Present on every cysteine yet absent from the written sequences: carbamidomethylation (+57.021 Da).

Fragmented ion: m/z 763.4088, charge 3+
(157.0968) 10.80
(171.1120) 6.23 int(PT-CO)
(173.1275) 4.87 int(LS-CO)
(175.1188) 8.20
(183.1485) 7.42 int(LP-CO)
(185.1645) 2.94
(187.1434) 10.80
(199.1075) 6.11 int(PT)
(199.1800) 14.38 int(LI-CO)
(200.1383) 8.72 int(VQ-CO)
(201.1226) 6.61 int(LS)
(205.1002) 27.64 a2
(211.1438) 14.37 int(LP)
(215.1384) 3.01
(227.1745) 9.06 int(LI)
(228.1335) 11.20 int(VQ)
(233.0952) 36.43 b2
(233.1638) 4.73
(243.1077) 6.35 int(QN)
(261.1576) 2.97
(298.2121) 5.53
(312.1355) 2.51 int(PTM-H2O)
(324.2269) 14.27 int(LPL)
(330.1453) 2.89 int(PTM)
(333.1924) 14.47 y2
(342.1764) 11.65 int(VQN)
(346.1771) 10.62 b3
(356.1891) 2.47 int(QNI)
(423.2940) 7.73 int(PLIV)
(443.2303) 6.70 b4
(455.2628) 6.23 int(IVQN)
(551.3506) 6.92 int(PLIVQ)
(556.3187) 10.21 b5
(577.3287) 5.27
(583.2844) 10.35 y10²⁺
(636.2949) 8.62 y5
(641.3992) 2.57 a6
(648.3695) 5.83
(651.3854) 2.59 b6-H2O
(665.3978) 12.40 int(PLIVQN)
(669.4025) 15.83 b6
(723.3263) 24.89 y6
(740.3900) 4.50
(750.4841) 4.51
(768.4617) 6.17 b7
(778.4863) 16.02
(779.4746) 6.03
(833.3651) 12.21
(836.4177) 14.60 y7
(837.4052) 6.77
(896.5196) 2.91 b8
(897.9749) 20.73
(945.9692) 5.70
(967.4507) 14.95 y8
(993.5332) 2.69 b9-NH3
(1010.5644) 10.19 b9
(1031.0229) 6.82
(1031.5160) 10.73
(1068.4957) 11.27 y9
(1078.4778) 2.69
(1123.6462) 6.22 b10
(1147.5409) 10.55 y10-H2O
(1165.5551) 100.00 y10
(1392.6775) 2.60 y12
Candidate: TMLPLIVQNIPTMLSSTDWK
Assignment confidence: near certain
Modified residues: none; Theoretical neutral mass: 2287.1956 Da; Explained intensity: 77%; Cleavages seen: 15 of 19; From protein: TOG domain-containing protein (100114314, A0A7M7G908); Position in protein: 353-372; Measured neutral mass: 2287.205 Da; Order taken from the database: T1-M2, S16-D18, W19-K20

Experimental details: This sample is of Nasonia vitripennis origin. The digest was prepared with trypsin. Measured on Q Exactive HF.